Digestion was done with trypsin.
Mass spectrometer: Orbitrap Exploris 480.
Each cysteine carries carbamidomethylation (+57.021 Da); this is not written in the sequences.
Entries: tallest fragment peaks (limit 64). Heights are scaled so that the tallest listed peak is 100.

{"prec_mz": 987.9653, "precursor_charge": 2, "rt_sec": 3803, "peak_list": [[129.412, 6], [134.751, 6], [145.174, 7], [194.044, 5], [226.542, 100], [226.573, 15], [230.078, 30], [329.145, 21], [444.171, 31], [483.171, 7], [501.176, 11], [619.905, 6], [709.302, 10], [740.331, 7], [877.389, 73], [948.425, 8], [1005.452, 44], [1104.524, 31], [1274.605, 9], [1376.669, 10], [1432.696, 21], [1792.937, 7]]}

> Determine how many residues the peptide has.
A total of 20 residues.

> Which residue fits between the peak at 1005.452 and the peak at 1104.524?
They sit 99.072 apart, and that matches valine (V) (residue mass 99.068).

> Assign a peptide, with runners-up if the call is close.
NDVDVGTGLVGAPACGDVMK (prob. 99%)

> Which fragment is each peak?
[(230.078, "b2"), (329.145, "b3"), (444.171, "b4"), (501.176, "int PACGD"), (709.302, "y6"), (740.331, "b8-H2O"), (877.389, "y8"), (948.425, "y9"), (1005.452, "y10"), (1104.524, "y11"), (1274.605, "y13"), (1432.696, "y15")]

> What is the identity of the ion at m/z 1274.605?
Ion: y13. m/z: 1274.605. Corresponds to the last 13 residues (GLVGAPACGDVMK), charge 1+.